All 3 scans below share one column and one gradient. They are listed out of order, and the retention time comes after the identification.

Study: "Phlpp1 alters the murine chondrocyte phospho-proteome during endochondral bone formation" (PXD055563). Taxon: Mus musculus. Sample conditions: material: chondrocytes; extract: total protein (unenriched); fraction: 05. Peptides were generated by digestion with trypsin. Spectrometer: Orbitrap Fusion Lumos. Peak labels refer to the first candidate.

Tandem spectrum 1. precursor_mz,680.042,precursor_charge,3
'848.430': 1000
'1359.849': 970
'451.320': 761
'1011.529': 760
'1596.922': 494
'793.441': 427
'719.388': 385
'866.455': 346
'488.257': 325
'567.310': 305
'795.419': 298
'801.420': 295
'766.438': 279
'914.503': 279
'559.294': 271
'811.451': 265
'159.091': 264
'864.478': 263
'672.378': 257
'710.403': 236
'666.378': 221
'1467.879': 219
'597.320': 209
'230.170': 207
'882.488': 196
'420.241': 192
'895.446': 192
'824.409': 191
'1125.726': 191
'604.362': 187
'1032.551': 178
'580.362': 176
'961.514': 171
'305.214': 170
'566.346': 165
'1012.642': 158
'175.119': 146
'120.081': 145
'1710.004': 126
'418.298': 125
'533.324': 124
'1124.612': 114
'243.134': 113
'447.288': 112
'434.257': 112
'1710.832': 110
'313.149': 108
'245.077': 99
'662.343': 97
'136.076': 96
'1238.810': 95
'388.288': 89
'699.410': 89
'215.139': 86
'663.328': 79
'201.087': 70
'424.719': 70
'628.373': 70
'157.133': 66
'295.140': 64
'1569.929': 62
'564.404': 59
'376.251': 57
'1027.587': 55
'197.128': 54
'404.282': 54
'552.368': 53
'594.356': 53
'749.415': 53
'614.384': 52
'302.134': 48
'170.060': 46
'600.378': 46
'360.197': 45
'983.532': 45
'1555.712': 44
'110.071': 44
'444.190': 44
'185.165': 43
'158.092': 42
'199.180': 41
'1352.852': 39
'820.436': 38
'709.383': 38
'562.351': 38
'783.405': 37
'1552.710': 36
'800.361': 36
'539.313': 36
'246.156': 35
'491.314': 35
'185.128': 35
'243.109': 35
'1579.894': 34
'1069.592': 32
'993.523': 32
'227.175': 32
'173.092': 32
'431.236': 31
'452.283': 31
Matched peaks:
175.12	y1 +R
246.16	y2 +A
431.24	y4 +NA
488.26	y5 +G
559.29	y6 +A
672.38	y7 +L
801.42	y8 +E
914.50	y9 +L
1027.59	y10 +I
434.26	b1 +[TMTpro]-E
597.32	b2 +Y
710.40	b3 +L
811.45	b4 +T
882.49	b5 +A
1011.53	b6 +E
1124.61	b7 +I
158.09	y1-NH3
783.41	y8-H2O
793.44	b4-H2O
864.48	b5-H2O
993.52	b6-H2O
983.53	a6
243.11	internal-AGN
302.13	internal-TAE
136.08	imm Y
305.21	intact tag
Best match: [TMTpro]-EYLTAEILELAGNAAR 0.99
Eluted at 125.1 min

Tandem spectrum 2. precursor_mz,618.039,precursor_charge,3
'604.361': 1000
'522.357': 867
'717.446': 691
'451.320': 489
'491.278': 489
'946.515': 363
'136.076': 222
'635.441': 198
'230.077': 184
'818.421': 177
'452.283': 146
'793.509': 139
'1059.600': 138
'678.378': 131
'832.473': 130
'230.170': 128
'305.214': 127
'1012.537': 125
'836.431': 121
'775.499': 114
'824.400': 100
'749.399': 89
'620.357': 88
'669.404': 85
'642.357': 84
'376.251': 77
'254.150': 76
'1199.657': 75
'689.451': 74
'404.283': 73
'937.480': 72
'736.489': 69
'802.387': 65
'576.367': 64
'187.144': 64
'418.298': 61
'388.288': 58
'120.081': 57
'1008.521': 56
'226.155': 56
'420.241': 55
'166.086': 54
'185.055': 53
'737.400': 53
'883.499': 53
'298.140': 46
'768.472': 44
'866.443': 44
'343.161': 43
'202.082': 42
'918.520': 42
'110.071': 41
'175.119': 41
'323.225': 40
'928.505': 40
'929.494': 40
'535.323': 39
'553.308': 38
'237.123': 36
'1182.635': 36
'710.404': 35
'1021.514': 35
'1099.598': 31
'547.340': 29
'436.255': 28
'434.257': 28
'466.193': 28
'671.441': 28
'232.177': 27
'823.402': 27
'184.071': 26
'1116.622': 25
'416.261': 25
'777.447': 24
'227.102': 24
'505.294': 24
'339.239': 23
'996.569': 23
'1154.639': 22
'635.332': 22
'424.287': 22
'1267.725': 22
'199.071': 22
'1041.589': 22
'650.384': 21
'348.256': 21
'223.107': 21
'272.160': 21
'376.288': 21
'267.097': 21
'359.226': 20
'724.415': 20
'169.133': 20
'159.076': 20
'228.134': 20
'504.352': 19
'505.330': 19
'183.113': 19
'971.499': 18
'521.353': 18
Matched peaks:
451.32	y1 +K[TMTpro]
522.36	y2 +A
635.44	y3 +I
736.49	y4 +T
793.51	y5 +G
376.25	b1 +[TMTpro]-A
491.28	b2 +D
604.36	b3 +L
717.45	b4 +I
832.47	b5 +N[Deamidated]
946.52	b6 +N
1059.60	b7 +L
1116.62	b8 +G
505.33	y2-NH3
775.50	y5-H2O
928.51	b6-H2O
929.49	b6-NH3
1041.59	b7-H2O
1099.60	b8-NH3
1199.66	b9-H2O
348.26	a1
576.37	a3
689.45	a4
918.52	a6
159.08	internal-GT
202.08	internal-N[Deamidated]N-CO
228.13	internal-NL
230.08	internal-N[Deamidated]N
254.15	internal-LGT-H2O
272.16	internal-LGT
343.16	internal-IN[Deamidated]N
305.21	intact tag
Best match: [TMTpro]-ADLIN[Deamidated]NLGTIAK[TMTpro] 0.95
Eluted at 95.1 min

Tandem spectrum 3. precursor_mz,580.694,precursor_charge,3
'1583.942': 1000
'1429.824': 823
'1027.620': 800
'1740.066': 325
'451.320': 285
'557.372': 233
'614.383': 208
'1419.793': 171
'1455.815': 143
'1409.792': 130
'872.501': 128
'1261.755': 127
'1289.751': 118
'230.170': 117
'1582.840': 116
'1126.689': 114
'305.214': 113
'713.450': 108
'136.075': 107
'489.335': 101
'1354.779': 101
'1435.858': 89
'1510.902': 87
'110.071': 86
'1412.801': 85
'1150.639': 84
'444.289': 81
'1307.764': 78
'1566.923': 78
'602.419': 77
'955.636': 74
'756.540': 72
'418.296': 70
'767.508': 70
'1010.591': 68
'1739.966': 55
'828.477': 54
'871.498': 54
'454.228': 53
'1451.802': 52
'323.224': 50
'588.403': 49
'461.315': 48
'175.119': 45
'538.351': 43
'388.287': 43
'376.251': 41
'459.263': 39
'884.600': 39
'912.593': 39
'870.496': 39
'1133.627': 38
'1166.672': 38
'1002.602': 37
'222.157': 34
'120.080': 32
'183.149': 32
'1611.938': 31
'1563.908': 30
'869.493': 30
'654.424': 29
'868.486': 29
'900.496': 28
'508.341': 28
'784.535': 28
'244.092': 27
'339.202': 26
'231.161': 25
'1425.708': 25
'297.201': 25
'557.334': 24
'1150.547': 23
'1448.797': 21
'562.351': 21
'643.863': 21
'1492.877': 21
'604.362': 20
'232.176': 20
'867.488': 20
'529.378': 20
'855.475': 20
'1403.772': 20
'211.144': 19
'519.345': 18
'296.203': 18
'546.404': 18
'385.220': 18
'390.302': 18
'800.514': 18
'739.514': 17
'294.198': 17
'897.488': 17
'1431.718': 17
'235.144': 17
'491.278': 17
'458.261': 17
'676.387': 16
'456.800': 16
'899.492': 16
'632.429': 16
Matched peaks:
451.32	y1 +K[TMTpro]
614.38	y2 +Y
713.45	y3 +V
828.48	y4 +D
1166.67	y7 +PLQ
461.32	b1 +[TMTpro]-R
231.16	b1^2
784.54	b4 +LPL
912.59	b5 +Q
456.80	b5^2
1027.62	b6 +D
1126.69	b7 +V
1289.75	b8 +Y
1261.76	y8-H2O
557.37	b2-NH3
654.42	b3-NH3
767.51	b4-NH3
1010.59	b6-NH3
546.40	a2
756.54	a4
884.60	a5
1740.07	prec
339.20	internal-PLQ
454.23	internal-PLQD
136.08	imm Y
305.21	intact tag
Best match: [TMTpro]-RLPLQDVYK[TMTpro] 0.99
Eluted at 76.6 min